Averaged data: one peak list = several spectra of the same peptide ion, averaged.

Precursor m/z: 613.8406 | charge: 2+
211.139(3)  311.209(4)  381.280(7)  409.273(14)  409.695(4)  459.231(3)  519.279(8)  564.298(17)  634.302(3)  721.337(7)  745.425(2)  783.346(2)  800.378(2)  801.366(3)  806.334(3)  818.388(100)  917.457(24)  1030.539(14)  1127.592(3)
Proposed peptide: VPIVPSDGSISR
Chance of being right: 99%
Mods: none; Molecular formula: C53H91N15O18; Monoisotopic mass: 1225.6667 Da; Cleavages seen: 7 of 11
Peak identities:
818.388: y8
917.457: y9
564.298: y11++
409.273: b4
1030.539: y10
519.279: y5
381.280: a4
721.337: y7
409.695: y8++
211.139: internal PI
801.366: y8-NH3
1127.592: y11
634.302: y6
459.231: y9++
800.378: y8-H2O

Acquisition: Taxonomy: Zea mays. Fragmentation = CID.